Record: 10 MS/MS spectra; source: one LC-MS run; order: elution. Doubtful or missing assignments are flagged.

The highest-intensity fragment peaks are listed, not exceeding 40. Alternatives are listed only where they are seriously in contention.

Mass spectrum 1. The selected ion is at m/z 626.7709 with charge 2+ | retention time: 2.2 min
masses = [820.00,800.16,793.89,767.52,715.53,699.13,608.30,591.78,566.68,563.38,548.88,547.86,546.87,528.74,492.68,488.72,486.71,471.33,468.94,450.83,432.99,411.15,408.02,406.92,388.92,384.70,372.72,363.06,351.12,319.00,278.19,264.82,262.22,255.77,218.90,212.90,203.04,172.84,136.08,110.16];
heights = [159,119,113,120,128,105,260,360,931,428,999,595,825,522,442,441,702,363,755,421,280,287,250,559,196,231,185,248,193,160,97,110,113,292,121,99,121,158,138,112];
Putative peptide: unknown

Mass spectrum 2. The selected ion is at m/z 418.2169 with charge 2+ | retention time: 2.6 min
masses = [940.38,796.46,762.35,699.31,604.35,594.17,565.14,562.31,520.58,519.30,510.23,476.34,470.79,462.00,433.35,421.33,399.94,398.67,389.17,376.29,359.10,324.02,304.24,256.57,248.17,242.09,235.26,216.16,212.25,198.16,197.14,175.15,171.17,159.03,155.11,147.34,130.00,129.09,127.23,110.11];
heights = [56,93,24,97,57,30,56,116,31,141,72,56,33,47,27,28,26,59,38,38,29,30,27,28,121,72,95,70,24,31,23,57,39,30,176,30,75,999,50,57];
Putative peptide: no peptide assigned

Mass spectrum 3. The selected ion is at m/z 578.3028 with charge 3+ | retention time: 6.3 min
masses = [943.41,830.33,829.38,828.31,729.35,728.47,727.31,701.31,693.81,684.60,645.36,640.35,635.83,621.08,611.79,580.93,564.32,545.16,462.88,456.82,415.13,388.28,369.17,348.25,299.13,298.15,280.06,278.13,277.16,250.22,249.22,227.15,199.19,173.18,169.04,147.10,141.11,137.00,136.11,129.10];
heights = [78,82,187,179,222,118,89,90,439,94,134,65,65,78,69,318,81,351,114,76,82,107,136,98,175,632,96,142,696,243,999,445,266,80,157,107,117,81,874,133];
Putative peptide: IYAPEAPYTSHDKLK (confident)
Theoretical neutral mass: 1731.8832 Da | Precursor error: +2.0 ppm | Explained intensity: 57%
Explained peaks: y1-H2O at 129.10 | Imm-Y at 136.11 | y1 at 147.10 | a2 at 249.22 | b2 at 277.16 | b3 at 348.25 | y3 at 388.28 | y7^2 at 415.13 | y12^3 at 462.88 | y9^2 at 545.16 | y11-H2O^2 at 635.83 | y5 at 640.35 | b6 at 645.36 | y12^2 at 693.81 | y6 at 727.31 | b13-H2O^2 at 728.47 | y13^2 at 729.35 | y7 at 828.31

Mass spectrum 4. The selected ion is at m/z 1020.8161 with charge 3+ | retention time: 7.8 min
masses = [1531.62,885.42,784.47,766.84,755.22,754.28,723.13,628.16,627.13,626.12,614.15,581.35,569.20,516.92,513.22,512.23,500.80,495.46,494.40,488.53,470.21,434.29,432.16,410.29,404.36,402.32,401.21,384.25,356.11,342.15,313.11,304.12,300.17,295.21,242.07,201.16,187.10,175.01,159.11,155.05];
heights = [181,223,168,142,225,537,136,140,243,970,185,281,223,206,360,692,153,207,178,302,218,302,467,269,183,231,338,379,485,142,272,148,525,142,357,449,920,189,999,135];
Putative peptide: SVLSPGSAAQPSSC[Carbamidomethyl]SISASSTGSSLQGHQER (fairly confident)
Theoretical neutral mass: 3059.4214 Da | Precursor error: +1.6 ppm | Explained intensity: 48%
Explained peaks: a2 at 159.11 | y1 at 175.01 | b2 at 187.10 | b3 at 300.17 | y2 at 304.12 | y3 at 432.16 | y7^2 at 434.29 | y4 at 569.20 | y5 at 626.12 | y5+i at 627.13 | y14^2 at 723.13 | y6 at 754.28 | y6+i at 755.22 | y15^2 at 766.84 | y15 at 1531.62

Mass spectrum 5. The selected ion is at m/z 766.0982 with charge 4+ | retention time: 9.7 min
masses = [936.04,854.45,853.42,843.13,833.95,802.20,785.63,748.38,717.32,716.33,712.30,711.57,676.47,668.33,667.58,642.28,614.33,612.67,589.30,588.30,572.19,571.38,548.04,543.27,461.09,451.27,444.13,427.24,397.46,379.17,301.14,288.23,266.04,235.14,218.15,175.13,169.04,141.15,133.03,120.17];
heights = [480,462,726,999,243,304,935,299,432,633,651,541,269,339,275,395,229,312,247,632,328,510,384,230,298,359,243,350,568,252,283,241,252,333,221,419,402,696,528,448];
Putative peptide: APPGTFAC[Carbamidomethyl]TEC[Carbamidomethyl]GQDFAQEAGLHQHYIR (confident)
Theoretical neutral mass: 3060.3607 Da | Precursor error: +1.0 ppm | Explained intensity: 60%
Explained peaks: Imm-F at 120.17 | a2 at 141.15 | b2 at 169.04 | y1 at 175.13 | b3 at 266.04 | y2 at 288.23 | y6^2 at 427.24 | y3 at 451.27 | a6 at 543.27 | b6 at 571.38 | y4 at 588.30 | y4+i at 589.30 | a7 at 614.33 | b7 at 642.28 | y11^2 at 676.47 | y5 at 716.33 | y13^2 at 785.63 | b8 at 802.20 | y14-H2O^2 at 833.95 | y14^2 at 843.13 | y6 at 853.42 | y6+i at 854.45

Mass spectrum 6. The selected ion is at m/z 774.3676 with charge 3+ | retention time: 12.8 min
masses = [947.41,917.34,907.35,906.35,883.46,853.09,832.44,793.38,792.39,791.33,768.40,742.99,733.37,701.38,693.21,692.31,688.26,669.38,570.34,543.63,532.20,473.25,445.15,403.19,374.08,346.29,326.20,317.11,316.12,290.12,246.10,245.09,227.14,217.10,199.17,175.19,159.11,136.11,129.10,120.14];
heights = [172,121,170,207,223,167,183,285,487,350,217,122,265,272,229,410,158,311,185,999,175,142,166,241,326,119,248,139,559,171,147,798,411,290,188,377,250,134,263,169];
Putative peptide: AKEIWEC[Carbamidomethyl]LVTGQDVC[Carbamidomethyl]ELDR (fairly confident)
Theoretical neutral mass: 2320.0828 Da | Precursor error: -0.8 ppm | Explained intensity: 25%
Explained peaks: Imm-W at 159.11 | y1 at 175.19 | y2 at 290.12 | y3 at 403.19 | y4 at 532.20 | y5 at 692.31 | y5+i at 693.21 | p-H2O^3 at 768.40 | y6 at 791.33 | y7 at 906.35 | b7 at 917.34

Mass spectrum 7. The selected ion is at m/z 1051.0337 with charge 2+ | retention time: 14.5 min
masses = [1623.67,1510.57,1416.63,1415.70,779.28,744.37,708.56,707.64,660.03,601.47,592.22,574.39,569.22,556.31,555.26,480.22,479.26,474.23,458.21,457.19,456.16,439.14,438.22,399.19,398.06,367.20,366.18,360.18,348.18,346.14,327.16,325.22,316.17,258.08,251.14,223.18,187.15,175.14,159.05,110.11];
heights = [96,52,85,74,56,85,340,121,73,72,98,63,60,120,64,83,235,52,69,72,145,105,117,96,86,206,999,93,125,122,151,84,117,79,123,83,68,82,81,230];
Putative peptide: DLHIISTGFDEESAILGAGR (fairly confident)
Theoretical neutral mass: 2100.0487 Da | Precursor error: +2.0 ppm | Explained intensity: 50%
Explained peaks: Imm-H at 110.11 | y1 at 175.14 | b3-H2O at 348.18 | y4 at 360.18 | b3 at 366.18 | b3+i at 367.20 | y5-NH3 at 456.16 | b4 at 479.26 | b4+i at 480.22 | y6-NH3 at 569.22 | b5-H2O at 574.39 | b5 at 592.22 | y8 at 744.37 | a13 at 1416.63

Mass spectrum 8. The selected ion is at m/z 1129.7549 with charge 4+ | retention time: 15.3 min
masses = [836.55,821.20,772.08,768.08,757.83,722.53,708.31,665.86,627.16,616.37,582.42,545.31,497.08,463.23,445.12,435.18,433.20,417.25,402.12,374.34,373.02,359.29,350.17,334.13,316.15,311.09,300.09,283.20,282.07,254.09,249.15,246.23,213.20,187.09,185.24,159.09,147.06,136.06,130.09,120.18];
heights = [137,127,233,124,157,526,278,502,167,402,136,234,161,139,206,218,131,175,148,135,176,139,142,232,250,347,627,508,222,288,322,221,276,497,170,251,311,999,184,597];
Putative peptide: EGIYFEPDC[Carbamidomethyl]SSEDMDHGVLVVGYGFESTESDNNKYWLVK (tentative)
Explained peaks: Imm-F at 120.18 | y1-NH3 at 130.09 | Imm-Y at 136.06 | y1 at 147.06 | Imm-W at 159.09 | b2 at 187.09 | y2 at 246.23 | b3-H2O at 282.07 | b3 at 300.09 | y3 at 359.29 | a4 at 435.18 | b4-H2O at 445.12 | b4 at 463.23 | y4 at 545.31 | y5 at 708.31 | y6 at 836.55

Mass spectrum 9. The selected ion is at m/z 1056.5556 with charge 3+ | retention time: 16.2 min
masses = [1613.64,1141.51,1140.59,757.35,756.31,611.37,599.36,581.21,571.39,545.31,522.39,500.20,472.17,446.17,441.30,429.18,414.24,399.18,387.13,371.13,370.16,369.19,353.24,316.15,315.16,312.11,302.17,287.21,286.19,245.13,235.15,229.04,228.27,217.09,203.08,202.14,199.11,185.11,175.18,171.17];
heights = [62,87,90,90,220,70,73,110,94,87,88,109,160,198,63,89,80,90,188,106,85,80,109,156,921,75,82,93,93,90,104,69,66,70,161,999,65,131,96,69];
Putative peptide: SNLMVATGDLAIRFPNLVDPWTPHLYAR (fairly confident)
Theoretical neutral mass: 3166.6386 Da | Precursor error: +2.0 ppm | Explained intensity: 56%
Explained peaks: y1 at 175.18 | b2-NH3 at 185.11 | b2 at 202.14 | y2-H2O at 228.27 | y2-NH3 at 229.04 | a3 at 287.21 | b3 at 315.16 | b4-NH3 or y7^2 at 429.18 | b4 at 446.17 | y4 at 522.39 | b5 at 545.31 | b6-NH3 at 599.36 | y6 at 756.31 | y9 at 1140.59

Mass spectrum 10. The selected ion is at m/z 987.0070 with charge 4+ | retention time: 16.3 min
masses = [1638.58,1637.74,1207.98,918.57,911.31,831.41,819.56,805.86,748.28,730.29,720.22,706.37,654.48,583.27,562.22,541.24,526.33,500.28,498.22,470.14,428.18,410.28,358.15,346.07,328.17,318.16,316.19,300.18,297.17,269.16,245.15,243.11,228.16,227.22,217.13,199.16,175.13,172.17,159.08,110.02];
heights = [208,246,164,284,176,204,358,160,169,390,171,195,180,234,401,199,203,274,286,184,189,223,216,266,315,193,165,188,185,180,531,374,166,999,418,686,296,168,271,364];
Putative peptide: ILMANGAPFTTDWLGTSPLHLAAQYGHYSTTEVLLR (fairly confident)
Theoretical neutral mass: 3943.9931 Da | Precursor error: +1.5 ppm | Explained intensity: 54%
Explained peaks: Imm-H at 110.02 | Imm-W at 159.08 | y1 at 175.13 | a2 at 199.16 | b2 at 227.22 | b3 at 358.15 | y4 at 500.28 | b5-NH3 at 526.33 | y9^2 at 541.24 | b6-NH3 at 583.27 | y12^2 at 720.22 | y6 at 730.29 | y14^2 at 819.56 | y7 at 831.41 | y16^2 at 911.31 | y8 at 918.57 | y22^2 at 1207.98 | y14 at 1637.74 | y14+i at 1638.58

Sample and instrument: The digest was prepared with trypsin. What were the spectra measured on? Orbitrap Fusion Lumos. Fragment m/z values are accurate only to about 0.5.